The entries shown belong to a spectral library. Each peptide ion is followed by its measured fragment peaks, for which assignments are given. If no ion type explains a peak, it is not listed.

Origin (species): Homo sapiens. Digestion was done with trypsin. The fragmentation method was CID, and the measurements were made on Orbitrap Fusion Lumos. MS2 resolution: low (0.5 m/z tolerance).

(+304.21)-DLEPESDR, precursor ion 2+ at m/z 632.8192
360.1 = 3 (y3-NH3+); 377.0 = 30 (y3+); 420.2 = 52 (b1+);
533.2 = 14 (b2+); 585.2 = 2 (y5-H2O+); 586.2 = 7 (y5-NH3+);
603.2 = 84 (y5+); 604.3 = 4 (y5+ isotope); 623.8 = 28 (p-H2O++);
662.2 = 100 (b3+); 663.2 = 7 (b3+ isotope); 845.3 = 58 (y7+);
846.3 = 12 (y7+ isotope); 888.3 = 30 (b5+); 889.2 = 3 (b5+ isotope);
1072.4 = 2 (b7-H2O+); 1090.4 = 50 (b7+); 1091.3 = 7 (b7+ isotope)
Confidence in the match: 99%